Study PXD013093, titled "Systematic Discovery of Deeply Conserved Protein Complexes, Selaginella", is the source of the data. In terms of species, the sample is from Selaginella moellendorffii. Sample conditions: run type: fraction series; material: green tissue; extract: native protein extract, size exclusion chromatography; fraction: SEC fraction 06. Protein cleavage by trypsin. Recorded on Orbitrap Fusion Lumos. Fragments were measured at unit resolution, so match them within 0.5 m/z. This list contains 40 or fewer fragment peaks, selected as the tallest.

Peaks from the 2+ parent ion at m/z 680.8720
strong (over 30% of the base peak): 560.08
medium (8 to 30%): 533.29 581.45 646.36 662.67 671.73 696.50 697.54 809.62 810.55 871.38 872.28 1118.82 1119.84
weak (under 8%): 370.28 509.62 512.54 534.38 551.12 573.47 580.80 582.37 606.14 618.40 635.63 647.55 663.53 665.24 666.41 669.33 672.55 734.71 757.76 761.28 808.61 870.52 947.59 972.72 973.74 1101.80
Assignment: LEPTDAVEVFIK
How sure: 0.90
PTMs: none | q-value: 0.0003 | Measured neutral mass: 1359.729 Da
Explained peaks:
y10++ 560.08
y10+ 1118.82
parent-H2O++ 671.73
y10+ 13C 1119.84
y5-NH3+ 618.40